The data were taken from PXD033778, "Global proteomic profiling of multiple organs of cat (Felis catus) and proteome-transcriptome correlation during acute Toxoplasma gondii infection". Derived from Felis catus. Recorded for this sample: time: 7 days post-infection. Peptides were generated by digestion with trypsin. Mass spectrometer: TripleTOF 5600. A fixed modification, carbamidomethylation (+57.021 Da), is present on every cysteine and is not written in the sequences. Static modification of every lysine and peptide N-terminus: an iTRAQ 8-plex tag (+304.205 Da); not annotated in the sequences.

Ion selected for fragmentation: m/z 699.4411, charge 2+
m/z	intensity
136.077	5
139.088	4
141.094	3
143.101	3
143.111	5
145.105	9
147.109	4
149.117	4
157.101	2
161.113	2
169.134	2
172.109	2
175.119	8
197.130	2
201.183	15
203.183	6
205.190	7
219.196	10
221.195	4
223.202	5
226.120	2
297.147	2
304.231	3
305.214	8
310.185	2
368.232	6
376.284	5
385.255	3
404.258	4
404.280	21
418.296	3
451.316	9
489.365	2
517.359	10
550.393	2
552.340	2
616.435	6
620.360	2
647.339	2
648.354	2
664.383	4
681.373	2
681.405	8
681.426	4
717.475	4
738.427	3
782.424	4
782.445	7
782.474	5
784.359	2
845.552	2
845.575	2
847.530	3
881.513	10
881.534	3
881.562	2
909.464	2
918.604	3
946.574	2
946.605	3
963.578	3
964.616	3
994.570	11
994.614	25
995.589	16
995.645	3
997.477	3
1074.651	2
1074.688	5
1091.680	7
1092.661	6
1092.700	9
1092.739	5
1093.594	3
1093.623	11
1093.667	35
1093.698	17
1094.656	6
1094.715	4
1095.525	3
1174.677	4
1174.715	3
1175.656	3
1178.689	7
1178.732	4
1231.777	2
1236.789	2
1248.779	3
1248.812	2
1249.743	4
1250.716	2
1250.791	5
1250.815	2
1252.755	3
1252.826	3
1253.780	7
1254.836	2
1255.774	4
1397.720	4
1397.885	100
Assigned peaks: y1+ 175.12 | intact tag 305.21 | y3-NH3+ 368.23 | a1+ 376.28 | y3+ 385.26 | b1+ 404.28 | a2+ 489.37 | b2+ 517.36 | b3+ 616.44 | y6-NH3+ 664.38 | y6+ 681.41 | b4+ 717.48 | y7+ 782.45 | y8+ 881.51 | y9+ 994.61 | b8-H2O+ 1092.66 | b8-NH3+ 1093.67 | precursor+ 1397.89
Proposed sequence: VLVTPQAPLR
Confidence: 0.99
PTMs: only the fixed ones; Chemical formula: C57[13C]7H112N17[15N]O16; Calculated mass: 1396.8709 Da; Precursor mass error: -2.3 ppm; Share of listed intensity explained: 43%; Source protein: Ring finger protein 213 (RNF213, A0ABI7Z923); Location: 2017-2026; Protein's organism: Felis catus